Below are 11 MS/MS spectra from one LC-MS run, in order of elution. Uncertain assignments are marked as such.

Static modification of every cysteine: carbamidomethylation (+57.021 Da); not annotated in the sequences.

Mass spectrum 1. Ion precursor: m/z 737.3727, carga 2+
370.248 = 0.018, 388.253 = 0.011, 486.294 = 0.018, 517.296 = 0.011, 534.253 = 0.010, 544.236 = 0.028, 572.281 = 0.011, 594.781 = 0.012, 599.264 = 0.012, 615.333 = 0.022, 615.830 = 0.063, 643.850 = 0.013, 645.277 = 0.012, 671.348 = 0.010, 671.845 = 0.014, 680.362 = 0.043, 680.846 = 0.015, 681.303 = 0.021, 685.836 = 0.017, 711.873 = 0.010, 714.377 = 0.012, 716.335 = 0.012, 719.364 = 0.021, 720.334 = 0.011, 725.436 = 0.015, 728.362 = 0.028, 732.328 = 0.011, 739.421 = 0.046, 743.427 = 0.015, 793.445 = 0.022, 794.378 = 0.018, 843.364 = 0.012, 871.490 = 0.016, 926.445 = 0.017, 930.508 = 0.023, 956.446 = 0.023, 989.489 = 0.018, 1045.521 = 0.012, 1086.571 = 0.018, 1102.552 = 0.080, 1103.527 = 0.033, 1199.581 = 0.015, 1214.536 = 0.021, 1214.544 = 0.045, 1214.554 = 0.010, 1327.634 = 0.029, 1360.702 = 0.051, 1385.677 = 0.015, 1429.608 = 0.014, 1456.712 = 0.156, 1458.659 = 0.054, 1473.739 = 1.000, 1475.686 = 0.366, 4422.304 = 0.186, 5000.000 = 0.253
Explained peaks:
388.253,y3 +QIK
517.296,y4 +E
680.362,y5 +Y
793.445,y6 +I
930.508,y7 +H
1045.521,y8 +D
1102.552,y9 +G
615.830,y10^2 +K
544.236,b5
681.303,b6 +H
794.378,b7 +I
1214.544,b10 +YEQ
1327.634,b11 +I
671.348,y11-18^2
671.845,y11-17^2
599.264,b10-17^2
728.362,p-18^2
1473.739,p
Rank 1: NEKGDHIYEQIK
Confidence: firm, 99%
Explained intensity: 48%
Bonds covered: 10 of 11
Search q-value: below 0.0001
Measured neutral mass: 1472.731 Da

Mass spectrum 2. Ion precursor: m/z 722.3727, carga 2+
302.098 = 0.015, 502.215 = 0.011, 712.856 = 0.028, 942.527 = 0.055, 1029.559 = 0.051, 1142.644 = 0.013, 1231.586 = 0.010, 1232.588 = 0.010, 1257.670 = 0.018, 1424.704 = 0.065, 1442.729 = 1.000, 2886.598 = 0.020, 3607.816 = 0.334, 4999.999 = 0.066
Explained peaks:
942.527,y9
1029.559,y10 +S
1142.644,y11 +I
1257.670,y12 +D
302.098,b3 +GED
502.215,b5 +IS
Rank 1: GEDISPEKDGGVLK
Confidence: good, 90%
Explained intensity: 10%
Bonds covered: 4 of 13
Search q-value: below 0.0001
Measured neutral mass: 1442.731 Da

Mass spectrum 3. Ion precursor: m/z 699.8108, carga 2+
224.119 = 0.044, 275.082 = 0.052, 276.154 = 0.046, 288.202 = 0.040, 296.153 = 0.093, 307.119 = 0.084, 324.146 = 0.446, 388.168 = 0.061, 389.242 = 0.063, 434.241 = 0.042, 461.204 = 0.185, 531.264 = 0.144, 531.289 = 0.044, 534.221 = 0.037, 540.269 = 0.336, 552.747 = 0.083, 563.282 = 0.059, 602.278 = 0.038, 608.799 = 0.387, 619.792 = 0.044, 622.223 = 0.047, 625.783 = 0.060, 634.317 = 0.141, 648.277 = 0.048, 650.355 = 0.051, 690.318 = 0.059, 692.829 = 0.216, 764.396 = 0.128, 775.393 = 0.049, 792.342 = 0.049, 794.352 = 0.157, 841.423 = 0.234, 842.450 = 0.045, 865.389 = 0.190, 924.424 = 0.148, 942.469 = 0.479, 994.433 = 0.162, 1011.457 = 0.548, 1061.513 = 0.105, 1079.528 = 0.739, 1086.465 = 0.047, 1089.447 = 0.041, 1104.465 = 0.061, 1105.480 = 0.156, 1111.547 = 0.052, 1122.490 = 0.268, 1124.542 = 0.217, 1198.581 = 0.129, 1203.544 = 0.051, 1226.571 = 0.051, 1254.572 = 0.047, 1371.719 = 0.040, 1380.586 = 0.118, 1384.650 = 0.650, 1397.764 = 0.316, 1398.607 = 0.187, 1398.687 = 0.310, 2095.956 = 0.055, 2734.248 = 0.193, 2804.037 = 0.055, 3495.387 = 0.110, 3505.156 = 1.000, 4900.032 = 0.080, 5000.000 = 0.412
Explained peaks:
434.241,y3 +WTK
563.282,y4 +E
634.317,y5 +A
794.352,y6 +C
865.389,y7 +A
994.433,y8 +E
1122.490,y9 +Q
534.221,b4
552.747,y9-18^2
1398.607,p
Rank 1: FEQEACAEWTK
Confidence: good, 90%
Explained intensity: 12%
Bonds covered: 7 of 10
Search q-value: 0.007
Measured neutral mass: 1397.607 Da
Likely co-fragmented peptide: NCISCNNFIEK/2 at m/z 699.81, with b2 275.082, y2 276.154, b3 388.168, y3 389.242, y5 650.355, y6 764.396, y7 924.424, y8 1011.457, y9 1124.542

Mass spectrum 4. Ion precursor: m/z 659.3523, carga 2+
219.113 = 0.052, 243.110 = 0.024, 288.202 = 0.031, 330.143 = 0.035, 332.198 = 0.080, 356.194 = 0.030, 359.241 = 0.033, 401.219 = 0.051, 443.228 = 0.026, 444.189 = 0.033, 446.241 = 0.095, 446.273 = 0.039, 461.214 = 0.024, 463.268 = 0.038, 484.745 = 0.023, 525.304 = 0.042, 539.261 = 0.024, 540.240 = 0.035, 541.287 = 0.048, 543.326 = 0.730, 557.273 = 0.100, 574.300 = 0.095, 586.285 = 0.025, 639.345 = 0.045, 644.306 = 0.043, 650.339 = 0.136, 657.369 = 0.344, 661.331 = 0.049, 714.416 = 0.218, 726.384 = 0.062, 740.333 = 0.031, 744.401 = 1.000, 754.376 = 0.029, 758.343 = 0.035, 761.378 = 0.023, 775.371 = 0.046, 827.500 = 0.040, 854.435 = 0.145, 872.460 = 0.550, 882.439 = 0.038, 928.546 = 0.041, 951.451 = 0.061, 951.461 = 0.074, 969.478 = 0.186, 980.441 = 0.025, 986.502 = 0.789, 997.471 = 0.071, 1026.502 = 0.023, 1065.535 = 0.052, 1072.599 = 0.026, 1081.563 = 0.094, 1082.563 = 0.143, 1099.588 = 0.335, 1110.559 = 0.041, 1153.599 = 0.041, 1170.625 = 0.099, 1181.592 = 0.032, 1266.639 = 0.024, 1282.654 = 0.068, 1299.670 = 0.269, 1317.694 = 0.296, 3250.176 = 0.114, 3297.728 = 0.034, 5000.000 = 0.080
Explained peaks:
288.202,y2 +LR
359.241,y3 +A
446.273,y4 +S
543.326,y5 +P
657.369,y6 +N
744.401,y7 +S
872.460,y8 +Q
986.502,y9 +N
1099.588,y10 +L
1170.625,y11 +A
219.113,b2 +FA
332.198,b3 +L
446.241,b4 +N
574.300,b5 +Q
661.331,b6 +S
775.371,b7 +N
726.384,y7-18
969.478,y9-17
484.745,y9-18^2
1082.563,y10-17
541.287,y10-18^2
1153.599,y11-17
557.273,b5-17
644.306,b6-17
758.343,b7-17
650.339,p-18^2
1317.694,p
243.110,int. NQ
330.143,int. NQS
356.194,int. LNQ
443.228,int. LNQS
Rank 1: FALNQSNPSALR
Confidence: firm, 99%
Explained intensity: 74%
Bonds covered: 10 of 11
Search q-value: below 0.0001
Measured neutral mass: 1316.690 Da

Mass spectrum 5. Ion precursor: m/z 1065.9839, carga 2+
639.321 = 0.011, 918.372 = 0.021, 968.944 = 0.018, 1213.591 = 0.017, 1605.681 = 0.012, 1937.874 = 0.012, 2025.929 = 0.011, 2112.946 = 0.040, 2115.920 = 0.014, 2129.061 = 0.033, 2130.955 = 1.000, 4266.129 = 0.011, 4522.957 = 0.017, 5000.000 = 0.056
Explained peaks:
639.321,y5
1213.591,y10
968.944,y16^2
918.372,b8
2130.955,p
Rank 1: HGHNELDDPTFTQPTMYK
Confidence: tentative, 60%
Measured neutral mass: 2129.953 Da

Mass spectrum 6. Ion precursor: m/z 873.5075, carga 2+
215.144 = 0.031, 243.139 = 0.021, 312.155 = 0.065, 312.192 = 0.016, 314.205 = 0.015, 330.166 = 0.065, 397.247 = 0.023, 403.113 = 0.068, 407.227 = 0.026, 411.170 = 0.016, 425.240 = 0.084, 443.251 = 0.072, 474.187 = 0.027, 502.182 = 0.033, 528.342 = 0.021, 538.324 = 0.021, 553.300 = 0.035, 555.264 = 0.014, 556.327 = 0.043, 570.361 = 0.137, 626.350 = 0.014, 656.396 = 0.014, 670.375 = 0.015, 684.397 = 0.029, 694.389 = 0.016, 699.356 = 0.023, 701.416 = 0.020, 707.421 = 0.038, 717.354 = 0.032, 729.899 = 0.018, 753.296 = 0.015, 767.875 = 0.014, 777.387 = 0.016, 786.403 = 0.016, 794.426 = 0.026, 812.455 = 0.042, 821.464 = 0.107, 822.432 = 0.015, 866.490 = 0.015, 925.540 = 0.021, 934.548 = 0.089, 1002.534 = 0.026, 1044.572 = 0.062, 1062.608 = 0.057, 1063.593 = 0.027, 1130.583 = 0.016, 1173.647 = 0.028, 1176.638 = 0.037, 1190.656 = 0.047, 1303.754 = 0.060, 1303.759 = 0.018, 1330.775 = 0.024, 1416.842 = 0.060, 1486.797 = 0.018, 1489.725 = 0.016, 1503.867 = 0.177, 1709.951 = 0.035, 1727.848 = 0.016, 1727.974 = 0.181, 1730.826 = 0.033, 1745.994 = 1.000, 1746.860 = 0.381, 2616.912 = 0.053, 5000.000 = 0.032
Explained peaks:
570.361,y5
707.421,y6 +H
821.464,y7 +N
934.548,y8 +L
1062.608,y9 +Q
1190.656,y10 +Q
1303.754,y11 +L
1416.842,y12 +L
1503.867,y13 +S
243.139,b2 +EI
330.166,b3 +S
443.251,b4 +L
556.327,b5 +L
684.397,b6 +Q
812.455,b7 +Q
925.540,b8 +L
1176.638,b10 +NH
1486.797,b13 +PNV
1173.647,y10-17
312.155,b3-18
425.240,b4-18
538.324,b5-18
528.342,a5
656.396,a6
1745.994,p
314.205,int. ISL
Rank 1: EISLLQQLNHPNVIK
Confidence: firm, 99%
Explained intensity: 62%
Bonds covered: 10 of 14
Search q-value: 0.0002
Measured neutral mass: 1745.000 Da

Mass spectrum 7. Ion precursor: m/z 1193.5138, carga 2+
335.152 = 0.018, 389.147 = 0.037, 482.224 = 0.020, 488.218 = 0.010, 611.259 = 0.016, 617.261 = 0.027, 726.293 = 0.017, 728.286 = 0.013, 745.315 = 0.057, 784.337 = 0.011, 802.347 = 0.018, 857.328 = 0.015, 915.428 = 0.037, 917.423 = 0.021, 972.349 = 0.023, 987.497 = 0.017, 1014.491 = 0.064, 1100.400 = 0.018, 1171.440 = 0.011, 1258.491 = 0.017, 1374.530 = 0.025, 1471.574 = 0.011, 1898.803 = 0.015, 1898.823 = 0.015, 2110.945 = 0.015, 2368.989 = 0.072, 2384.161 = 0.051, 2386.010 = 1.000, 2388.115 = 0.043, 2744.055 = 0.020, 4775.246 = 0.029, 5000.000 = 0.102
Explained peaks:
335.152,y2 +CR
482.224,y3 +F
611.259,y4 +E
726.293,y5 +D
857.328,y6 +M
1258.491,y10
1471.574,y12 +VN
1898.823,y16
389.147,b3 +CDL
488.218,b4 +V
784.337,y13-17^2
Rank 1: CDLVKEGLVNDASQMDEFCR
Confidence: good, 90%
Explained intensity: 10%
Bonds covered: 9 of 19
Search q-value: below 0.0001
Measured neutral mass: 2385.013 Da

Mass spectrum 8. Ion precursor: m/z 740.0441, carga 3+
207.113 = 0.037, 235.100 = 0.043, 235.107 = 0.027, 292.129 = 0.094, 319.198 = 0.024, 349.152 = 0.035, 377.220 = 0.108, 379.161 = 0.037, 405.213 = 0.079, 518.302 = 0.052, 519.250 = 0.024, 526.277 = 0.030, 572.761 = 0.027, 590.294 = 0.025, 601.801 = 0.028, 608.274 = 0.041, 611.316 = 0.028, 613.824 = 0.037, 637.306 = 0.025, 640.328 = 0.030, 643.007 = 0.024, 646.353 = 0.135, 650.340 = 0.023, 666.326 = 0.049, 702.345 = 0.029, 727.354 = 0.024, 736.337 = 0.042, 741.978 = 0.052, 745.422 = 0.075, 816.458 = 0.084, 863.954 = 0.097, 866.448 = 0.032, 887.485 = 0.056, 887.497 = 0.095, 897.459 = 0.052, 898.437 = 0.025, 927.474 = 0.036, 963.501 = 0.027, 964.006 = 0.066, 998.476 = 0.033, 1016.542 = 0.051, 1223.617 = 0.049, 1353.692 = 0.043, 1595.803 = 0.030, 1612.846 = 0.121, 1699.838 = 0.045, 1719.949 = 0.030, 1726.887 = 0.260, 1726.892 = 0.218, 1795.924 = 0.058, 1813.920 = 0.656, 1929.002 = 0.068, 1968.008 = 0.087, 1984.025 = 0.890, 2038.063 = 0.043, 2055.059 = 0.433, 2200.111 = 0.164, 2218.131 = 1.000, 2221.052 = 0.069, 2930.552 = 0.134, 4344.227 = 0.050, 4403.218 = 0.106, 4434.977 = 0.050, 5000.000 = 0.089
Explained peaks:
319.198,y3 +ATK
646.353,y6 +QQA
745.422,y7 +V
816.458,y8 +A
887.497,y9 +A
1016.542,y10 +E
1612.846,y15
1726.887,y16 +N
863.954,y16^2
1813.920,y17 +S
964.006,y18^2 +L
643.007,y18^3
1984.025,y19 +G
2055.059,y20 +A
235.107,b2 +YA
292.129,b3 +G
405.213,b4 +L
866.448,b8
601.801,b11^2 +QHA
666.326,b12^2 +E
1795.924,y17-18
736.337,b7-17
207.113,a2
377.220,a4
2218.131,p
349.152,int. SNF
526.277,int. FIQH
Rank 1: YAGLSNFIQHAEAAVQQAATK
Confidence: firm, 99%
Explained intensity: 70%
Bonds covered: 13 of 20
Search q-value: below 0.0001
Measured neutral mass: 2217.110 Da

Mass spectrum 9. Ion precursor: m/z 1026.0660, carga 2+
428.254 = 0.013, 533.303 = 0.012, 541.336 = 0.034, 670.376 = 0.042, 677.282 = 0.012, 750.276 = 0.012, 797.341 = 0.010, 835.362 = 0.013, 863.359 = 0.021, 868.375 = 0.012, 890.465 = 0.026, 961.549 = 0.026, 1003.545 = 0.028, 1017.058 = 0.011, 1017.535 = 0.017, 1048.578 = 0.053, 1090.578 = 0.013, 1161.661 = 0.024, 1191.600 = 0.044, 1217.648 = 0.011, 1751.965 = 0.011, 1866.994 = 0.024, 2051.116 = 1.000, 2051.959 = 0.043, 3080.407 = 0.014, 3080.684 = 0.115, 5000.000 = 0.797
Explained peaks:
533.303,y5
961.549,y9
1048.578,y10 +S
1161.661,y11 +I
1751.965,y16
1866.994,y17 +D
428.254,b4
541.336,b5 +L
670.376,b6 +E
890.465,b8 +GY
1003.545,b9 +I
1090.578,b10 +S
1017.058,p-18^2
2051.116,p
Rank 1: AIDKLEGYISPIFAAISSR
Confidence: good, 90%
Explained intensity: 54%
Bonds covered: 9 of 18
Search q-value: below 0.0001
Measured neutral mass: 2050.117 Da

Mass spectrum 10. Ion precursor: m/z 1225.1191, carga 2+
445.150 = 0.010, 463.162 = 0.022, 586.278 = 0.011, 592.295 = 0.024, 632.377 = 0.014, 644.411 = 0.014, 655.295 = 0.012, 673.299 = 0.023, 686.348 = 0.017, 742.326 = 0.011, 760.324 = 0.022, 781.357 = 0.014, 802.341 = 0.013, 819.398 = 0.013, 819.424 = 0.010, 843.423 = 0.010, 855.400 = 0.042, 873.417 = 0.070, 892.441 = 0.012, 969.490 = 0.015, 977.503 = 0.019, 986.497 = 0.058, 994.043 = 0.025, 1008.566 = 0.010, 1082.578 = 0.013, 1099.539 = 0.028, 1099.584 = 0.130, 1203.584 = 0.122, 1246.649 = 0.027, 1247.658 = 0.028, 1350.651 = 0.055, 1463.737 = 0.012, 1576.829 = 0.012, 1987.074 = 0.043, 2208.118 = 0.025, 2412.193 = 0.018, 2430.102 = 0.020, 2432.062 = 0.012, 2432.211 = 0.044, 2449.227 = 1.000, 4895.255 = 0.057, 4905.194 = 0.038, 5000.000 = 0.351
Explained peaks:
592.295,y5
819.424,y7 +NL
977.503,y9 +GT
1203.584,y11 +PE
1350.651,y12 +F
1463.737,y13 +I
1576.829,y14 +L
1987.074,y18
994.043,y18^2
463.162,b4
673.299,b6 +PL
760.324,b7 +S
873.417,b8 +L
986.497,b9 +L
1099.584,b10 +I
1246.649,b11 +F
445.150,b4-18
655.295,b6-18
742.326,b7-18
855.400,b8-18
2449.227,p
1247.658,b11 iso1
Rank 1: SCQSPLSLLIFPEGTNLTNETK
Confidence: good, 90%
Explained intensity: 70%
Bonds covered: 10 of 21
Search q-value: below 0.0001
Measured neutral mass: 2448.224 Da

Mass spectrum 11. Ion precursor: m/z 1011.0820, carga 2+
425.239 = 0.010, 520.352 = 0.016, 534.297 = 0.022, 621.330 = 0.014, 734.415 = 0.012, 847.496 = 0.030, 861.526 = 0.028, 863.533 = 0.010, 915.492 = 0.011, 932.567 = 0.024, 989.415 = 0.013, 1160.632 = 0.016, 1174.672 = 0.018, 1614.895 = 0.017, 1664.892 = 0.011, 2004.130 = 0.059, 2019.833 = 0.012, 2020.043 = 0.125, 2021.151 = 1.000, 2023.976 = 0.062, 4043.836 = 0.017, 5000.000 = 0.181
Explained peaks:
520.352,y4
861.526,y7 +PLM
932.567,y8 +A
1174.672,y10 +NQ
534.297,b4
621.330,b5 +S
734.415,b6 +L
847.496,b7 +I
1160.632,b10 +NQA
1614.895,b14
2021.151,p
Rank 1: KYLESLINQAPLMLFIK
Confidence: good, 90%
Explained intensity: 70%
Bonds covered: 8 of 16
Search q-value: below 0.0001
Measured neutral mass: 2020.149 Da

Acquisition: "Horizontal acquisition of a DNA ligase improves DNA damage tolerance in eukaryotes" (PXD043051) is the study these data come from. The specimen is from Adineta vaga. Bdelloid rotifer Adineta vaga was exposed to X-ray radiation and its soluble proteome was compared with non-irradiated animals at several times after irradiation. The aim was to find proteins induced by ionizing radiation, such as a horizontally acquired DNA ligase. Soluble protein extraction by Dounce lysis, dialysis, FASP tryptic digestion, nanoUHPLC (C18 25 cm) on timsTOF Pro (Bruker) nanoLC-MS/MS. The sample: material: whole animal soluble protein extract. For digestion, trypsin was used. These spectra were measured on timsTOF Pro.